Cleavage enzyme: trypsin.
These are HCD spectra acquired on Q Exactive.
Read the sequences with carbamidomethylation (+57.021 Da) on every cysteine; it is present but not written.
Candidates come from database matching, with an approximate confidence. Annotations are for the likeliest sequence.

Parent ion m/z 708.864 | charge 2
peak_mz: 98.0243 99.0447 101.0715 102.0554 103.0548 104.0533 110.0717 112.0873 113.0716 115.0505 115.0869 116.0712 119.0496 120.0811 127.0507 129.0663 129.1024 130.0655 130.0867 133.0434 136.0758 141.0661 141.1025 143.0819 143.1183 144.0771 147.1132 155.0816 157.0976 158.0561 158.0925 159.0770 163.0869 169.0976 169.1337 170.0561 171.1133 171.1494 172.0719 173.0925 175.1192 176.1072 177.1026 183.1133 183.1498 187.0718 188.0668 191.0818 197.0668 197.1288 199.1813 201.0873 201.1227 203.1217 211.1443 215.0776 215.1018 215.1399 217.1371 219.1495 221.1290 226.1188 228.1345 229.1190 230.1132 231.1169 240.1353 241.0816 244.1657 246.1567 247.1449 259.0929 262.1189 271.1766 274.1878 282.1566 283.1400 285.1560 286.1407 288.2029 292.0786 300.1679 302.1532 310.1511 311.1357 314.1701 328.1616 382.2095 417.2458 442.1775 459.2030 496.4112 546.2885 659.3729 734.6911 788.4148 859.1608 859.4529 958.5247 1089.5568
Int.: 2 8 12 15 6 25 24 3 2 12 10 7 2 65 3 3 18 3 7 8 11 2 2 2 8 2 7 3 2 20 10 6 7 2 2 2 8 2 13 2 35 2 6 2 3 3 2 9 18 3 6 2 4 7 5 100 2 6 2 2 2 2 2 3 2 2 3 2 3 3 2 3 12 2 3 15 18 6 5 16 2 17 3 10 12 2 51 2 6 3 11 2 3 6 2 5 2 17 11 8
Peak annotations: 175.1192 is y1 +R, 288.2029 is y2 +L, 417.2458 is y3 +E, 546.2885 is y4 +E, 659.3729 is y5 +I, 788.4148 is y6 +E, 859.4529 is y7 +A, 958.5247 is y8 +V, 1089.5568 is y9 +M, 158.0561 is b1 +(+43.01)-N, 215.0776 is b2 +G, 328.1616 is b3 +L, 459.2030 is b4 +M, 158.0925 is y1-17, 271.1766 is y2-17, 197.0668 is b2-18, 310.1511 is b3-18, 311.1357 is b3-17, 442.1775 is b4-17, 300.1679 is a3, 143.1183 is int. GL-28, 171.1133 is int. GL, 173.0925 is int. AE-28, 201.0873 is int. AE, 203.1217 is int. MV-28, 231.1169 is int. MV, 241.0816 is int. EE-18, 259.0929 is int. EE, 302.1532 is int. GLM, 314.1701 is int. AEI, 102.0554 is imm. E, 104.0533 is imm. M, 112.0873 is imm. R-17
Top hit: (+43.01)-NGLMVAEIEELR - 80% or none of these - 20%